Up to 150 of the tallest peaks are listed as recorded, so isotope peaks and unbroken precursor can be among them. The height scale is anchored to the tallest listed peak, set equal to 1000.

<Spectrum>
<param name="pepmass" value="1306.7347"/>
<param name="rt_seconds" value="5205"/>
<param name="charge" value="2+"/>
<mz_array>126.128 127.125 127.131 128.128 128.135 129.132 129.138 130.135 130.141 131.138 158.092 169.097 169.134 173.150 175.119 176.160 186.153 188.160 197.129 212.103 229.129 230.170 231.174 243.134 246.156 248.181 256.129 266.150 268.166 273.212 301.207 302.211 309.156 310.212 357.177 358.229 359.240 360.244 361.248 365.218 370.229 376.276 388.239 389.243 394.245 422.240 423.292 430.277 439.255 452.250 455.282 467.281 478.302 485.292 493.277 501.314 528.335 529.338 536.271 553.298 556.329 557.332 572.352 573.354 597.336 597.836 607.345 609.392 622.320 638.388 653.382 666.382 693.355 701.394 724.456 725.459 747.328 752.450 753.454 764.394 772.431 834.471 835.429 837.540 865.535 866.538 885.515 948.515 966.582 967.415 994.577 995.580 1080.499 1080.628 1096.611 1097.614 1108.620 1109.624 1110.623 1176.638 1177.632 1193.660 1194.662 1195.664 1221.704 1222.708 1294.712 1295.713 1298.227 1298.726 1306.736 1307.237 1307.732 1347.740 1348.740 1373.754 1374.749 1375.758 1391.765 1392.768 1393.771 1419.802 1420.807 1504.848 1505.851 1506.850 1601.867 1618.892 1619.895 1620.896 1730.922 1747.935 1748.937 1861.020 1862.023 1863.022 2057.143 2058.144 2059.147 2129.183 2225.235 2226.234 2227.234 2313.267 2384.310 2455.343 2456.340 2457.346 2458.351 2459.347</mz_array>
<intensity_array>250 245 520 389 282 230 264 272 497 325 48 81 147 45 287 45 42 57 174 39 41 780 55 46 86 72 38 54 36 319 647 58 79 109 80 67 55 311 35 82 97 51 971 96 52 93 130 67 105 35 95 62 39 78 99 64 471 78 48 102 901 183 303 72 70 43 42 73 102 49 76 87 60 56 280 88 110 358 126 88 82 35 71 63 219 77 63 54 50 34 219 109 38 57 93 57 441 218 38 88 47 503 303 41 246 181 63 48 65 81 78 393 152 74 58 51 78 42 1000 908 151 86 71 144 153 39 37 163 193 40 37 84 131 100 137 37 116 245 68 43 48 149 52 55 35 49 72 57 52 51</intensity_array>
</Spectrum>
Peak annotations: 126.128 -> tag reporter, 127.125 -> tag reporter, 127.131 -> tag reporter, 128.128 -> tag reporter, 128.135 -> tag reporter, 129.132 -> tag reporter, 129.138 -> tag reporter, 130.135 -> tag reporter, 130.141 -> tag reporter, 131.138 -> tag reporter, 158.092 -> y1-NH3, 169.097 -> internal PA, 169.134 -> internal PV-CO, 175.119 -> y1, 197.129 -> internal PV, 212.103 -> internal PN, 229.129 -> y2-NH3, 230.170 -> whole tag, 231.174 -> whole tag M+1, 243.134 -> internal LE, 246.156 -> y2, 256.129 -> internal SPA, 266.150 -> internal PAP, 268.166 -> internal APV, 273.212 -> a1, 301.207 -> b1, 302.211 -> b1 M+1, 309.156 -> internal PPN, 310.212 -> internal PVL, 357.177 -> internal LEN, 359.240 -> y3, 360.244 -> a2, 361.248 -> a2 M+1, 365.218 -> internal PAPV, 370.229 -> b2-H2O, 388.239 -> b2, 389.243 -> b2 M+1, 422.240 -> internal PPNL, 430.277 -> y4, 439.255 -> internal PVLE, 467.281 -> b3-H2O, 478.302 -> internal PAPVL, 485.292 -> b3, 493.277 -> internal PPNLA, 501.314 -> y5, 528.335 -> a4, 529.338 -> a4 M+1, 553.298 -> internal PVLEN, 556.329 -> b4, 557.332 -> b4 M+1, 572.352 -> y6, 573.354 -> y6 M+1, 597.336 -> y12(2+), 597.836 -> y12(2+) M+1, 607.345 -> internal PAPVLE, 622.320 -> internal PPNLAE, 653.382 -> b5, 666.382 -> internal PVLENL, 701.394 -> y7, 724.456 -> a6, 725.459 -> a6 M+1, 752.450 -> b6, 753.454 -> b6 M+1, 772.431 -> y8, 837.540 -> a7, 865.535 -> b7, 866.538 -> b7 M+1, 885.515 -> y9, 966.582 -> a8, 994.577 -> b8, 995.580 -> b8 M+1, 1080.628 -> a9, 1096.611 -> y11, 1097.614 -> y11 M+1, 1108.620 -> b9, 1109.624 -> b9 M+1, 1110.623 -> b9 M+2, 1176.638 -> y12-NH3, 1177.632 -> y12-NH3 M+1, 1193.660 -> y12, 1194.662 -> y12 M+1, 1195.664 -> y12 M+2, 1221.704 -> b10, 1222.708 -> b10 M+1, 1294.712 -> y13, 1295.713 -> y13 M+1, 1298.227 -> precursor-NH3(2+), 1298.726 -> precursor-NH3(2+) M+1, 1306.736 -> precursor(2+), 1373.754 -> y14-H2O, 1374.749 -> y14-NH3, 1375.758 -> y14-NH3 M+1, 1391.765 -> y14, 1392.768 -> y14 M+1, 1393.771 -> y14 M+2, 1419.802 -> b12, 1420.807 -> b12 M+1, 1504.848 -> y15, 1505.851 -> y15 M+1, 1506.850 -> y15 M+2, 1601.867 -> y16-NH3, 1618.892 -> y16, 1619.895 -> y16 M+1, 1620.896 -> y16 M+2, 1730.922 -> y17-NH3, 1747.935 -> y17, 1748.937 -> y17 M+1, 1861.020 -> y18, 1862.023 -> y18 M+1, 1863.022 -> y18 M+2, 2057.143 -> y20, 2058.144 -> y20 M+1, 2059.147 -> y20 M+2, 2225.235 -> y22
Possible peptides:
1. [TMT6plex]-ASPAPVLENLPTPPNLAEAAAIAR, 99%
Modified residues: a TMT 6/10/11-plex tag on the N-terminus
Formula: C114[13C]4H195N30[15N]O35
Precursor mass error: +0.5 ppm
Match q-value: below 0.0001
From protein: Methyl-accepting chemotaxis sensory transducer (Synpcc7942_1015, Q31PH4)
Residues: 313-336
Taxon: Synechococcus elongatus
Precursor neutral mass: 2611.455 Da

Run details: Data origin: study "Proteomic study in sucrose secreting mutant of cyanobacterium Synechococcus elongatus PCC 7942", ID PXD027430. Origin (species): Synechococcus elongatus PCC 7942 = FACHB-805. Experimental condition: strain: PCC 7942. Cleavage enzyme: trypsin. Note that the instrument was Q Exactive HF.